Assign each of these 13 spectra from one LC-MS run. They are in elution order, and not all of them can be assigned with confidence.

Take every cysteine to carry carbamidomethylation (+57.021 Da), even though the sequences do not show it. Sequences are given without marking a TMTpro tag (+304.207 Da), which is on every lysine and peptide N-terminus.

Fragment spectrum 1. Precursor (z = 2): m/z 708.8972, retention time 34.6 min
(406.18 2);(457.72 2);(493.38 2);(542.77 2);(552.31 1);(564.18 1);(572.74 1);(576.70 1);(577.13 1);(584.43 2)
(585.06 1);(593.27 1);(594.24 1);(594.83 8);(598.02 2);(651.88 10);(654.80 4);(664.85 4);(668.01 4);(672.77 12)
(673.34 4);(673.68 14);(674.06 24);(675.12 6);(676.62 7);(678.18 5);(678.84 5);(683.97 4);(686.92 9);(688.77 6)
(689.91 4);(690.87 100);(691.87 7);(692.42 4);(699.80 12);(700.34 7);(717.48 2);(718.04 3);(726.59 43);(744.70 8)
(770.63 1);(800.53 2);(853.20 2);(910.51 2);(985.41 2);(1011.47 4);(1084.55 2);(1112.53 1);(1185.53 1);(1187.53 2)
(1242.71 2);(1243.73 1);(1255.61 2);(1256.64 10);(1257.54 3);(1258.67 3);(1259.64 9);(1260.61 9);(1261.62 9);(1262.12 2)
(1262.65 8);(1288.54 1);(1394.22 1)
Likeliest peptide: TTGHVNAVTGR (90%)
Elemental formula: C53[13C]7H102N18[15N]2O19
Calculated mass: 1415.7806 Da
Mass error: -0.5 ppm
Order not fixed by the main ion series: T2-V5, N6-A7, V8-R11
Assigned peaks:
1011.47,y10
800.53,b5
985.41,b7
673.34,a4
699.80,precursor-H2O++

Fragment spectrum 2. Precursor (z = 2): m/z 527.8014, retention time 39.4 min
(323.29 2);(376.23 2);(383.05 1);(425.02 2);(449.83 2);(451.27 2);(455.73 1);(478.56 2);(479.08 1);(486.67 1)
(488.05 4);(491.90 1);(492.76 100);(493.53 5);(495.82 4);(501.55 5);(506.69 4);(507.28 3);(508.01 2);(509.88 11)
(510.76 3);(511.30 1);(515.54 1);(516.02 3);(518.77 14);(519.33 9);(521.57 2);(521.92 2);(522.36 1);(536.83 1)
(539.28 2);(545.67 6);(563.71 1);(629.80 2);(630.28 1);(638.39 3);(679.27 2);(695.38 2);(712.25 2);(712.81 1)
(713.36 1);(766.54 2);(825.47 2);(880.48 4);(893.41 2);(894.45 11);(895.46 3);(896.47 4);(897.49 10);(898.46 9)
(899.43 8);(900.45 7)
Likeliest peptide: AYVGANR (90%)
Elemental formula: C40[13C]7H76N12[15N]2O13
Calculated mass: 1053.5892 Da
Mass error: -0.9 ppm
Order not fixed by the main ion series: Y2-V3, G4-A5
Assigned peaks:
376.23,b1
638.39,b3
766.54,b5
880.48,b6
518.77,precursor-H2O++

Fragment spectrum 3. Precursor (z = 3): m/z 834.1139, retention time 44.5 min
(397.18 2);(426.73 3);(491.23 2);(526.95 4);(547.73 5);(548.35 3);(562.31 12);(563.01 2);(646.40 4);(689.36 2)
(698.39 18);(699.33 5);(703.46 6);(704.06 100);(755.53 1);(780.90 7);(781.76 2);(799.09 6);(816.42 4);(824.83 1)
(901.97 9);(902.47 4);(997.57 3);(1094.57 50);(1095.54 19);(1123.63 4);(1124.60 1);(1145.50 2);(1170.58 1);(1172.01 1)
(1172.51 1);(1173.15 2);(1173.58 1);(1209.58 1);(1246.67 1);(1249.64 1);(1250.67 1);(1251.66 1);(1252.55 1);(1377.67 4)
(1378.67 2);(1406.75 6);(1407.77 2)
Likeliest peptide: KDEAAPADPPSDPAVQQR (90%)
Elemental formula: C95[13C]14H176N26[15N]4O36
Calculated mass: 2499.3215 Da
Mass error: -0.6 ppm
Order not fixed by the main ion series: K1-D2, E3-A4, P6-A7, P10-D12, P13-R18
Assigned peaks:
698.39,y6
997.57,y9
1094.57,y10
547.73,y10++
1209.58,y11
1377.67,y13
689.36,y13++
426.73,b2++
526.95,b4++
1123.63,b5
562.31,b5++
646.40,b7++
1406.75,b8
704.06,b8++
901.97,b12++
699.33,y6 M+1
1095.54,y10 M+1
1124.60,b5 M+1
1378.67,y13 M+1
1407.77,b8 M+1

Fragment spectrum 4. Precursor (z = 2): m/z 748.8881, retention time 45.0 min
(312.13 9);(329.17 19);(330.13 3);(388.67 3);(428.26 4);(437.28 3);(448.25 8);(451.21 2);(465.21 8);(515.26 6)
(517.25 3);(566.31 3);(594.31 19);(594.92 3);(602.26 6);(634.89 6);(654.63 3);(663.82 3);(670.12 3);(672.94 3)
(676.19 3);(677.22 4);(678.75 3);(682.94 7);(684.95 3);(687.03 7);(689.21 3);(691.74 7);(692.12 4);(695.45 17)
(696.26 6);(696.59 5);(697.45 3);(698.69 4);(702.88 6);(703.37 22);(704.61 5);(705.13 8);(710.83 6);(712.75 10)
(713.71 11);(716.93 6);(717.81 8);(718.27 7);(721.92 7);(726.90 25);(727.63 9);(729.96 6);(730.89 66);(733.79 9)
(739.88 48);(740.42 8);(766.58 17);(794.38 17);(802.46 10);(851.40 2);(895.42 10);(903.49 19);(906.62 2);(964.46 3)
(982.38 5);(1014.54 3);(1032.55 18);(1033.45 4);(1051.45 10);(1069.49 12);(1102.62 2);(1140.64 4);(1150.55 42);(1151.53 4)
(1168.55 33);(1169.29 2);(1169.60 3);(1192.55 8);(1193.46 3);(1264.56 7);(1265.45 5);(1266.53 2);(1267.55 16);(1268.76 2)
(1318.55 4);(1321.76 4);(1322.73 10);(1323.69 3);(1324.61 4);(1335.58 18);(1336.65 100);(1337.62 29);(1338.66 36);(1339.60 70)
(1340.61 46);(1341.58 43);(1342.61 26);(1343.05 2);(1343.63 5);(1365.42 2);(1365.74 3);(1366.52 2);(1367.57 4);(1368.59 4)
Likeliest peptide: CETVTSSVPGR (99%)
Elemental formula: C55[13C]7H106N16[15N]2O22S
Calculated mass: 1495.7625 Da
Mass error: -0.6 ppm
Order not fixed by the main ion series: P9-G10
Assigned peaks:
329.17,y3
428.26,y4
515.26,y5
602.26,y6
703.37,y7
802.46,y8
903.49,y9
1032.55,y10
465.21,b1
594.31,b2
695.45,b3
794.38,b4
895.42,b5
1069.49,b7
1168.55,b8
1322.73,b10
312.13,y3-NH3
1014.54,y10-H2O
964.46,b6-H2O
1051.45,b7-H2O
1150.55,b8-H2O
437.28,a1
566.31,a2
739.88,precursor-H2O++
696.26,b3 M+1
1033.45,y10 M+1
1151.53,b8-H2O M+1
1323.69,b10 M+1

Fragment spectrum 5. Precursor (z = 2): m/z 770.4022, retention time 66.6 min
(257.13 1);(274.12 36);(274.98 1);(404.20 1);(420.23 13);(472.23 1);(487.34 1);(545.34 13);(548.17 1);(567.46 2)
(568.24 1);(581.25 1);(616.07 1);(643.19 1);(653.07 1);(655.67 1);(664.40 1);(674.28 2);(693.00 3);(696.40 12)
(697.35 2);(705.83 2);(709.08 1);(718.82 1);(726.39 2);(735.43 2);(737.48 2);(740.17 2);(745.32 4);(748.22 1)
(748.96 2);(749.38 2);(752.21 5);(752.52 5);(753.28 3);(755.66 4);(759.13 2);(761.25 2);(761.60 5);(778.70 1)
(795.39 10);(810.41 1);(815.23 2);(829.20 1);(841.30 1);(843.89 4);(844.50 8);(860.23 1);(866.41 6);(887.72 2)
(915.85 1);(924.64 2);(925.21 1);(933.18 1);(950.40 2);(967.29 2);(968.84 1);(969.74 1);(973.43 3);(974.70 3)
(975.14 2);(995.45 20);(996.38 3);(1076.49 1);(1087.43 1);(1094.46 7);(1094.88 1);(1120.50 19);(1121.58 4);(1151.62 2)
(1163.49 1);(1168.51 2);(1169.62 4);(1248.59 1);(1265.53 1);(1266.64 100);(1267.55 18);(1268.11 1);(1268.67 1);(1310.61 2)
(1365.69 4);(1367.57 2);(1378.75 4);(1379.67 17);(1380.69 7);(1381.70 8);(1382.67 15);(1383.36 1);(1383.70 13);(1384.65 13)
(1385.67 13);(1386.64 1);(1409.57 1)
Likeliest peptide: DFEVAEVGDVR (99%)
Elemental formula: C61[13C]7H107N15[15N]2O23
Calculated mass: 1538.7901 Da
Mass error: -0.2 ppm
Order not fixed by the main ion series: none
Assigned peaks:
274.12,y2
545.34,y5
745.32,y7
844.50,y8
973.43,y9
1120.50,y10
420.23,b1
696.40,b3
795.39,b4
866.41,b5
995.45,b6
1094.46,b7
1151.62,b8
1266.64,b9
1365.69,b10
761.60,precursor-H2O++
697.35,b3 M+1
996.38,b6 M+1
1121.58,y10 M+1
1267.55,b9 M+1

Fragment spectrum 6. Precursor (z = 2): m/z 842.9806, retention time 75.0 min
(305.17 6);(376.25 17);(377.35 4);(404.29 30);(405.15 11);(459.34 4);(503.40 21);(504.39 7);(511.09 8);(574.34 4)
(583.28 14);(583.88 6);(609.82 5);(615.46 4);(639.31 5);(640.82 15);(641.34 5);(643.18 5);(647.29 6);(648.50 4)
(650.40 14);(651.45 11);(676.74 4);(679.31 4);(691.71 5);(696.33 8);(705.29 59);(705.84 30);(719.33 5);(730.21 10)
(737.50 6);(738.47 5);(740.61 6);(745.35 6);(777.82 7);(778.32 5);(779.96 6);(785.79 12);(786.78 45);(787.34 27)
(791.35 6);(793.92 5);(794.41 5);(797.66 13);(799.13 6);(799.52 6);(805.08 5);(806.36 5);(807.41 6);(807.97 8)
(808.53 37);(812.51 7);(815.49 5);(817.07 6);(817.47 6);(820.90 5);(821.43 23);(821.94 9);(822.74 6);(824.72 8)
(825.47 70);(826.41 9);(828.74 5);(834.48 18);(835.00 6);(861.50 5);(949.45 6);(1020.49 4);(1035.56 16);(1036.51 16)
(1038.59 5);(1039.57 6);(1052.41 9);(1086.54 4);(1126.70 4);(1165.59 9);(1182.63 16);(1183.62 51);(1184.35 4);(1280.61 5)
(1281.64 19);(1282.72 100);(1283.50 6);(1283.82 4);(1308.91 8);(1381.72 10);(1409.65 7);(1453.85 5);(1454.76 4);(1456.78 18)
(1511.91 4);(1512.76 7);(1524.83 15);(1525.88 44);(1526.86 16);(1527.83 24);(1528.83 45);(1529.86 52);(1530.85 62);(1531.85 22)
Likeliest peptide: VVFSSTLSTVQGR (90%)
Elemental formula: C68[13C]7H126N18[15N]2O23
Calculated mass: 1683.9480 Da
Mass error: -0.8 ppm
Order not fixed by the main ion series: T6-L7, S8-T9, V10-Q11, G12-R13
Assigned peaks:
459.34,y4
647.29,y6
861.50,y8
1035.56,y10
1182.63,y11
1281.64,y12
641.34,y12++
404.29,b1
503.40,b2
650.40,b3
737.50,b4
1038.59,b7
1453.85,b11
1165.59,y11-NH3
376.25,a1
405.15,b1 M+1
504.39,b2 M+1
1454.76,b11 M+1

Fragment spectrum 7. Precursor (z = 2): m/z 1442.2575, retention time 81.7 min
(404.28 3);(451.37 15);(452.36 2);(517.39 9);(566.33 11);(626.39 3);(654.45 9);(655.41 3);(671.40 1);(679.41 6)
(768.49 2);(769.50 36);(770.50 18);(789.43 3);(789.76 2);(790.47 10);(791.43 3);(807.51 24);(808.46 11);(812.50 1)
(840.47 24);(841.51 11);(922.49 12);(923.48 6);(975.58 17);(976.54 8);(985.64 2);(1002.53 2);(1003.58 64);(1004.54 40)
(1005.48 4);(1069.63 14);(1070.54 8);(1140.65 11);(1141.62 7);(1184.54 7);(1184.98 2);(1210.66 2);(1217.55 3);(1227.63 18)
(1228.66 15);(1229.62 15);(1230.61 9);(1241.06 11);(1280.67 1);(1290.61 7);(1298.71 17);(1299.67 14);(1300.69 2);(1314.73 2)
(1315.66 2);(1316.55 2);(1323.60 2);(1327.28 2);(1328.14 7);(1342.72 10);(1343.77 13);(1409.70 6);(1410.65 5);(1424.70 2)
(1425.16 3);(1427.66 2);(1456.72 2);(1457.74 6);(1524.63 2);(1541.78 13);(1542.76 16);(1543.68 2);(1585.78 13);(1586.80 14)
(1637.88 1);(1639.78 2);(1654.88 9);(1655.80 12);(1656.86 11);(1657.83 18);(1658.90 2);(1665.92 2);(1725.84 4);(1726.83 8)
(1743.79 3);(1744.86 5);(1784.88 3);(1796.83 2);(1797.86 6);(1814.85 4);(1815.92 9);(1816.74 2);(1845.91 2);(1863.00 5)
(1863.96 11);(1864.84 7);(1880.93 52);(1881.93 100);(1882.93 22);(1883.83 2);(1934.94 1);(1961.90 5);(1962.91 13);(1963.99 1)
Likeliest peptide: VLHDAYPELNEASAFDQIDK (99%)
Elemental formula: C117[13C]14H201N27[15N]4O41
Calculated mass: 2882.4947 Da
Mass error: +2.0 ppm
Order not fixed by the main ion series: P7-E8, N10-E11
Assigned peaks:
451.37,y1
566.33,y2
679.41,y3
807.51,y4
922.49,y5
1069.63,y6
1140.65,y7
1227.63,y8
1298.71,y9
1541.78,y11
1654.88,y12
1880.93,y14
1184.54,y18++
404.28,b1
517.39,b2
654.45,b3
769.50,b4
840.47,b5
1003.58,b6
1229.62,b8
1342.72,b9
1585.78,b11
1656.86,b12
1743.79,b13
1814.85,b14
1961.90,b15
789.43,y4-H2O
790.47,y4-NH3
1409.70,y10-H2O
1863.00,y14-H2O
1863.96,y14-NH3
1725.84,b13-H2O
1726.83,b13-NH3
1796.83,b14-H2O
1797.86,b14-NH3
626.39,a3
975.58,a6
452.36,y1 M+1
655.41,b3 M+1
770.50,b4 M+1
791.43,y4-NH3 M+1
808.46,y4 M+1
841.51,b5 M+1
923.48,y5 M+1
1004.54,b6 M+1
1070.54,y6 M+1
1141.62,y7 M+1
1228.66,y8 M+1
1230.61,b8 M+1
1299.67,y9 M+1
1586.80,b11 M+1
1864.84,y14-NH3 M+1

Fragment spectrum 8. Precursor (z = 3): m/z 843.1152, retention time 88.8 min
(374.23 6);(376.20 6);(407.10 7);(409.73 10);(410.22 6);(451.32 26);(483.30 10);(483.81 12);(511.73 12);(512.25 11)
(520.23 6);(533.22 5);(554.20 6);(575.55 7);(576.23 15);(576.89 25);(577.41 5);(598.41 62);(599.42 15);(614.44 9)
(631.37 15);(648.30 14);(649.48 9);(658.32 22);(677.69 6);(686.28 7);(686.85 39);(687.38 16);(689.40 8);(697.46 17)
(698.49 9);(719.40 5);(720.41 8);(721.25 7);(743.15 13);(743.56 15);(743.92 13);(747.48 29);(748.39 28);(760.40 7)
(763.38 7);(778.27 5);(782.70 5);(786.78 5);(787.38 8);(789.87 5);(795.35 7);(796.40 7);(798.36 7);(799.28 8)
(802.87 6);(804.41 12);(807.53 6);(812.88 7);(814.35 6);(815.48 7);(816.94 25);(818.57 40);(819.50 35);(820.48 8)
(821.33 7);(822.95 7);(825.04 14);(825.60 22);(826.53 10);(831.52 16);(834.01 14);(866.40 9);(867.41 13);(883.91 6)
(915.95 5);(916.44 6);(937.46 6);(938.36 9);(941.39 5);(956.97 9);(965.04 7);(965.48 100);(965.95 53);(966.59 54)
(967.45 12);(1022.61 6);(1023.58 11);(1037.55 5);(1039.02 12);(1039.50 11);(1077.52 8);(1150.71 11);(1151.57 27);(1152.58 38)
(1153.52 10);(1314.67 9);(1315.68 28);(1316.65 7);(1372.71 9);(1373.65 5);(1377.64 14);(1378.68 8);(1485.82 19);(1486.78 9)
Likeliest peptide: AWESGELADNPDLQVFK (90%)
Elemental formula: C102[13C]14H177N23[15N]4O35
Calculated mass: 2526.3251 Da
Mass error: -0.5 ppm
Order not fixed by the main ion series: W2-S4, G5-E6, A8-N10, P11-D12
Assigned peaks:
451.32,y1
598.41,y2
697.46,y3
825.60,y4
938.36,y5
1150.71,y7
782.70,y11++
376.20,b1
778.27,b4
1077.52,b7
1377.64,b10
689.40,b10++
795.35,b12++
915.95,b14++
965.48,b15++
1039.02,b16++
760.40,b4-H2O
599.42,y2 M+1
698.49,y3 M+1
826.53,y4 M+1
1378.68,b10 M+1

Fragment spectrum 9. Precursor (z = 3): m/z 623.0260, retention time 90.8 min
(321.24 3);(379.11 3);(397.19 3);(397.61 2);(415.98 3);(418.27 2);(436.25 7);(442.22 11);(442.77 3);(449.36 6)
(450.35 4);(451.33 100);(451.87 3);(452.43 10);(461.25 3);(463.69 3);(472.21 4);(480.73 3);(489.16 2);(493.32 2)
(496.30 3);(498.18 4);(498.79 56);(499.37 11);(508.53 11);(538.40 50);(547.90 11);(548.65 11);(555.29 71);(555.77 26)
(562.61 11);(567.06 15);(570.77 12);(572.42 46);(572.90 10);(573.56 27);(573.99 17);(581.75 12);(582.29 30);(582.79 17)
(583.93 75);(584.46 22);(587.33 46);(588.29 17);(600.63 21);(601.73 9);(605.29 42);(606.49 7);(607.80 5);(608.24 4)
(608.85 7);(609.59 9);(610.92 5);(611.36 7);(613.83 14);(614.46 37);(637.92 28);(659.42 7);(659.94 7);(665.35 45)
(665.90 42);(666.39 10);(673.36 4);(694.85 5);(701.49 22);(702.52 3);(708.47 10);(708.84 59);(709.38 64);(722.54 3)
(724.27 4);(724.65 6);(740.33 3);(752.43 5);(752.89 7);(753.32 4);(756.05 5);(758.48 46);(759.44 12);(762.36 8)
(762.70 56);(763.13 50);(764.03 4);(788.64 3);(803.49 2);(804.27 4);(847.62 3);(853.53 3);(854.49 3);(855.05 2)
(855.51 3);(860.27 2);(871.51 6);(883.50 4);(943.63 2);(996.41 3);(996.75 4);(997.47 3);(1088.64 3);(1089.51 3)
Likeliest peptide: FAASMALIGYSK (90%)
Elemental formula: C74[13C]14H141N15[15N]4O22S
Calculated mass: 1866.0570 Da
Mass error: -0.5 ppm
Order not fixed by the main ion series: A2-A6
Assigned peaks:
451.33,y1
538.40,y2
701.49,y3
758.48,y4
871.51,y5
708.47,y11++
883.50,b6
442.22,b6++
498.79,b7++
555.29,b8++
583.93,b9++
665.35,b10++
709.38,b11++
702.52,y3 M+1
759.44,y4 M+1

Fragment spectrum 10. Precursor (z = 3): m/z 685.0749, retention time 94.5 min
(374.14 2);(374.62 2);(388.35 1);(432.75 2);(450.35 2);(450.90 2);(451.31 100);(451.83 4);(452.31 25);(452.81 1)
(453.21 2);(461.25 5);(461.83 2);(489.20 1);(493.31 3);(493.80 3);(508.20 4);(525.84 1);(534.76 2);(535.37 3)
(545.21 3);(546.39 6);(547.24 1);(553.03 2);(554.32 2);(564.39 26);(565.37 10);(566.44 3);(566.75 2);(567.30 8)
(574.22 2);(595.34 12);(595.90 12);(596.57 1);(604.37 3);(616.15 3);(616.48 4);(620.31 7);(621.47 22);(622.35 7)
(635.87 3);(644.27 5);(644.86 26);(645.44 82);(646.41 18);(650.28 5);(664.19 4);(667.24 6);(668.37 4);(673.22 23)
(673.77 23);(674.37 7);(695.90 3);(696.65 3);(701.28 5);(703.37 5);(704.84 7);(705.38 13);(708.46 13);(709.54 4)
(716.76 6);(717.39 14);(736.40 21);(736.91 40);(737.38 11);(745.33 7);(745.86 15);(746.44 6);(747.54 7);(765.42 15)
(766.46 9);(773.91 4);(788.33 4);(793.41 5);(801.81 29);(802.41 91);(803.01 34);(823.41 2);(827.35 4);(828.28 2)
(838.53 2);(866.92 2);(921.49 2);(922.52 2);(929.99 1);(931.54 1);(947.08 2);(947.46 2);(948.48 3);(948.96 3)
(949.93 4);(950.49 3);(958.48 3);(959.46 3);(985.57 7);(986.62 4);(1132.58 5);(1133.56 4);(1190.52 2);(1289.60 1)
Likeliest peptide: QIVPGWFGVGSGLK (99%)
Elemental formula: C85[13C]14H155N19[15N]4O23
Calculated mass: 2052.2017 Da
Mass error: +0.6 ppm
Order not fixed by the main ion series: Q1-V3, P4-W6
Assigned peaks:
451.31,y1
564.39,y2
621.47,y3
708.46,y4
765.42,y5
921.49,y7
461.25,y7++
705.38,y11++
645.44,b3
985.57,b6
1132.58,b7
567.30,b7++
595.34,b8++
644.86,b9++
673.22,b10++
717.39,b11++
802.41,b13++
604.37,y3-NH3
736.40,b12-H2O++
565.37,y2 M+1
622.35,y3 M+1
646.41,b3 M+1
709.54,y4 M+1
766.46,y5 M+1
986.62,b6 M+1
1133.56,b7 M+1

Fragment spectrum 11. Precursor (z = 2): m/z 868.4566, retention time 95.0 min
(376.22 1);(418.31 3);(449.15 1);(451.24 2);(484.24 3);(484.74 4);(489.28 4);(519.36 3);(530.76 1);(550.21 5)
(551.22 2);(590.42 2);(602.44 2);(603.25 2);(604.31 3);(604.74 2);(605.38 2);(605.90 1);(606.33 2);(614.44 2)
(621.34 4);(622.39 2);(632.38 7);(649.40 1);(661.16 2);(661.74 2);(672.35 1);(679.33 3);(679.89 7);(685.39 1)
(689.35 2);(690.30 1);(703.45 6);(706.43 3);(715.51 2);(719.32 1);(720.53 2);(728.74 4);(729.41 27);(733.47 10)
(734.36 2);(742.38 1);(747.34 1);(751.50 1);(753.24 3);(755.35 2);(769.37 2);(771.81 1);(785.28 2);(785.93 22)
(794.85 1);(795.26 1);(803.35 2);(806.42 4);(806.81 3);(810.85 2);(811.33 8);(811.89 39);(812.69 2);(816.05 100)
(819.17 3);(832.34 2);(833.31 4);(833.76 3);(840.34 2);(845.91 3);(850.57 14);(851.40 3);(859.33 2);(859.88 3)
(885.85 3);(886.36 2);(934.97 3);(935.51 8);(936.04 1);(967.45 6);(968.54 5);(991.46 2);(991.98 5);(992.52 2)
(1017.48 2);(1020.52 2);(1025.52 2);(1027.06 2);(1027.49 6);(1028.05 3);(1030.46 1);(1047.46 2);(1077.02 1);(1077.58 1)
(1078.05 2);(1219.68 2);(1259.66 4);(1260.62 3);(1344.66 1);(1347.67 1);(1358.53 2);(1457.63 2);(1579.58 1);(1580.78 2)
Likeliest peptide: ATIGIGGEQGAAACR (60%)
Assigned peaks:
733.47,y7
590.42,b3
734.36,y7 M+1

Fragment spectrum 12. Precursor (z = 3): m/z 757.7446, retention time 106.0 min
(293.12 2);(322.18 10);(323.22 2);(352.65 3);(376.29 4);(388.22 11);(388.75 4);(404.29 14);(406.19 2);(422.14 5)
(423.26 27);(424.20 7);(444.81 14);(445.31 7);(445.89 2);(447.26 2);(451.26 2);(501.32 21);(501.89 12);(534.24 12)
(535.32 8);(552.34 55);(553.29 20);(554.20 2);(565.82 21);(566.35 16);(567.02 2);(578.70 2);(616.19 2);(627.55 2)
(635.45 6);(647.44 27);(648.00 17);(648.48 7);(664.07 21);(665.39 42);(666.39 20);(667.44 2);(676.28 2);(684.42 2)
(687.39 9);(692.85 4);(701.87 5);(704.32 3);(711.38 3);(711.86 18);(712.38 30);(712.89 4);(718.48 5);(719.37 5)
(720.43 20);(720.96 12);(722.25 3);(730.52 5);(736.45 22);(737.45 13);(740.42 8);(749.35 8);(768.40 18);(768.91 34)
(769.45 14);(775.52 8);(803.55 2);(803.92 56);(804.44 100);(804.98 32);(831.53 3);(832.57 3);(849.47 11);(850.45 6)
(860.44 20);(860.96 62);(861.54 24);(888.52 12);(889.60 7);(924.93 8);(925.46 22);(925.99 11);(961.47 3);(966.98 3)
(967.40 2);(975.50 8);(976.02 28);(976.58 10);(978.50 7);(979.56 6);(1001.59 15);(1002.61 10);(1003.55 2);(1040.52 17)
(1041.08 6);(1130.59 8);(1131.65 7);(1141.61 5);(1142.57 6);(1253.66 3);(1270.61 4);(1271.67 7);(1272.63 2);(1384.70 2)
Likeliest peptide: AAEQALIEYEIALETFR (99%)
Elemental formula: C97[13C]7H164N22[15N]2O32
Calculated mass: 2270.2119 Da
Mass error: +0.0 ppm
Order not fixed by the main ion series: E3-Q4, F16-R17
Assigned peaks:
322.18,y2
423.26,y3
552.34,y4
665.39,y5
736.45,y6
849.47,y7
978.50,y8
1141.61,y9
1270.61,y10
749.35,y12++
376.29,b1
447.26,b2
704.32,b4
888.52,b6
1001.59,b7
1130.59,b8
565.82,b8++
711.86,b10++
768.91,b11++
803.92,b12++
860.96,b13++
925.46,b14++
976.02,b15++
406.19,y3-NH3
534.24,y4-H2O
718.48,y6-H2O
831.53,y7-H2O
687.39,b4-NH3
647.44,b9++ or y5-H2O
424.20,y3 M+1
553.29,y4 M+1
666.39,y5 M+1
737.45,y6 M+1
850.45,y7 M+1
889.60,b6 M+1
1002.61,b7 M+1
1131.65,b8 M+1

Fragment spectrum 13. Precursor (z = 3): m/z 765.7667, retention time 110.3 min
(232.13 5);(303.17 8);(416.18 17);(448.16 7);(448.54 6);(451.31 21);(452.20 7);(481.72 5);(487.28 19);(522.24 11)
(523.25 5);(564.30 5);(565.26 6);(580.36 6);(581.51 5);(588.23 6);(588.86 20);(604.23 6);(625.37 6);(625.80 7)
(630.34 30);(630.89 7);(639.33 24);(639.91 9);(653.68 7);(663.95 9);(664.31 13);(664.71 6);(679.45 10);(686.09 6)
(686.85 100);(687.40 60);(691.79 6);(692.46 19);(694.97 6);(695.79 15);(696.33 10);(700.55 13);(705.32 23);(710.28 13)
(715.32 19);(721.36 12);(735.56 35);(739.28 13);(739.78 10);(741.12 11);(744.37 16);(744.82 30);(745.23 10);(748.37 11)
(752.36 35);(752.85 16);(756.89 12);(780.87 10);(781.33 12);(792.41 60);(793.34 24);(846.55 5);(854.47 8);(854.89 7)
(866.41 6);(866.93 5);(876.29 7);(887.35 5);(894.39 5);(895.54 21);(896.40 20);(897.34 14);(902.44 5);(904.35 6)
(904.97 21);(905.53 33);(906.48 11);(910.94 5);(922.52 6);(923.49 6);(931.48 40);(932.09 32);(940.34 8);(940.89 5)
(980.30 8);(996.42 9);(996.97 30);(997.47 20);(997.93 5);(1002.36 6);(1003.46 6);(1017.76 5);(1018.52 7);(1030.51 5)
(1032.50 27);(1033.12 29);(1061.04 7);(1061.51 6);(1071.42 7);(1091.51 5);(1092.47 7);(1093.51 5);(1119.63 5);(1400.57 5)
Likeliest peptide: AVTSDLADVTILGFTALAGR (90%)
Elemental formula: C96[13C]7H172N24[15N]2O32
Calculated mass: 2294.2807 Da
Mass error: -1.0 ppm
Order not fixed by the main ion series: A1-V2, T3-V9
Assigned peaks:
232.13,y2
303.17,y3
416.18,y4
487.28,y5
588.23,y6
735.56,y7
792.41,y8
905.53,y9
1018.52,y10
1119.63,y11
910.94,y18++
639.33,b10++
695.79,b11++
752.36,b12++
781.33,b13++
854.47,b14++
904.97,b15++
996.97,b17++
1032.50,b18++
1061.04,b19++
630.34,b10-H2O++
686.85,b11-H2O++
931.48,b16-H2O++
793.34,y8 M+1
906.48,y9 M+1

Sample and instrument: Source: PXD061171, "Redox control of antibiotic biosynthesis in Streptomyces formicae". The sample material stems from Streptomyces formicae. Sample details: material: whole-cell biomass; medium: SFM agar; time: 5 days growth. The proteins underwent trypsin digestion. Tandem mass spectra were obtained on Orbitrap Eclipse by means of CID fragmentation. MS2 resolution: low (0.5 m/z tolerance).